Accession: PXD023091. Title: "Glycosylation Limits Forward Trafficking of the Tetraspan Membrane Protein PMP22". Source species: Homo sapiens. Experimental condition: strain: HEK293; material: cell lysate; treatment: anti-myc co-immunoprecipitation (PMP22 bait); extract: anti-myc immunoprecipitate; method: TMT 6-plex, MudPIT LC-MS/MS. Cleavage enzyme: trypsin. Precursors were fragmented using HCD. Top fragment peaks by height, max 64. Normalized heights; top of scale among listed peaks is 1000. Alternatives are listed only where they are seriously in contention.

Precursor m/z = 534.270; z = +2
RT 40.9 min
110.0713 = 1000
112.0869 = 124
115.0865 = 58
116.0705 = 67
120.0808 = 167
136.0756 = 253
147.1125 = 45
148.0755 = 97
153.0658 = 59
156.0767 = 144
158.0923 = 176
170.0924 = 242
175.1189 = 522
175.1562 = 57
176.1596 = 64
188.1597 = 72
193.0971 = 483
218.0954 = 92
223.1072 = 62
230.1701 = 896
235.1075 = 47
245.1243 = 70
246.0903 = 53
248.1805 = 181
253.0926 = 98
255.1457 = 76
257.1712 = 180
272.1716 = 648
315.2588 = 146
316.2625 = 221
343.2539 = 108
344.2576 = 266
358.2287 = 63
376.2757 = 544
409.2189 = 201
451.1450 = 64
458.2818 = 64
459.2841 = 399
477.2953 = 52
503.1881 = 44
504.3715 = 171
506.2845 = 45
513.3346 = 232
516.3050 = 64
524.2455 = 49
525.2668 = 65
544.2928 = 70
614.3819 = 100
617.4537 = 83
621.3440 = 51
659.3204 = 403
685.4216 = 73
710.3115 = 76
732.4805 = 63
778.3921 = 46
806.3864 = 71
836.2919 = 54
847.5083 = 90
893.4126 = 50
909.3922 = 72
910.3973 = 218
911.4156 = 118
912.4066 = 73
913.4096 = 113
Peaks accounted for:
230.1701 → intact tag
175.1189 → y1
659.3204 → b4
409.2189 → y3
158.0923 → y1-NH3
120.0808 → imm(F)
112.0869 → imm(R-NH3)
710.3115 → y6
806.3864 → b5
245.1243 → y2-NH3
544.2928 → b3
525.2668 → prec-H2O++
358.2287 → b1
893.4126 → b6
524.2455 → y4
778.3921 → a5
Peptide call: [TMT6plex]-QGEDFSR
Conf.: 99%
Competing matches: none found
Mods: a TMT 6/10/11-plex tag on the N-terminus
Formula: C42[13C]4H71N12[15N]O16
Calculated mass: 1066.5246 Da
Bond coverage: 5 of 6
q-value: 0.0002
Observed mass: 1066.525 Da
Order not fixed by the main ion series: G2-E3